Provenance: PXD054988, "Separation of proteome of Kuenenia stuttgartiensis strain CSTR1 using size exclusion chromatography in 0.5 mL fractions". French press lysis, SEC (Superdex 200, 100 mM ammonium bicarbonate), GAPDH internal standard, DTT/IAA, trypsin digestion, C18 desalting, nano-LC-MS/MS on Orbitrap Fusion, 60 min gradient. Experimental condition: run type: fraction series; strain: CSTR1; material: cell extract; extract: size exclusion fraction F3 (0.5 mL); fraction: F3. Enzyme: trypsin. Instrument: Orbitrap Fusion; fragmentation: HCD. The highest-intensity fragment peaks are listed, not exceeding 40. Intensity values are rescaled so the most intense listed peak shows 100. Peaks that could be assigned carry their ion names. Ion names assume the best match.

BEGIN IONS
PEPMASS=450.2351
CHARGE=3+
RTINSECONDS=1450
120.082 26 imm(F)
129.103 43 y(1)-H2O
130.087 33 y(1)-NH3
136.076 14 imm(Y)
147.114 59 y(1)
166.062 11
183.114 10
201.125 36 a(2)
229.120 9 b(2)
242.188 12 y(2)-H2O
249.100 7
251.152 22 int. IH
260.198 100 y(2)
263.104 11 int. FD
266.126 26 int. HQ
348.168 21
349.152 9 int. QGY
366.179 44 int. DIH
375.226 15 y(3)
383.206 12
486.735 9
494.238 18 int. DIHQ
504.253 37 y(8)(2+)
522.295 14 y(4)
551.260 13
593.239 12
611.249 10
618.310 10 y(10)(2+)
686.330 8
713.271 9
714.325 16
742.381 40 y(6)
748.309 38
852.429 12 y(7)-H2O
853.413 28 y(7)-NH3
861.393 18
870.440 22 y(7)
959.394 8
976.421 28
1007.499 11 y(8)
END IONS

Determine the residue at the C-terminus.
Lysine, i.e. K.

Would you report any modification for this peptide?
No, none.

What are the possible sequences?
{"IDIHQGYFDLK": "very strong, 99%"}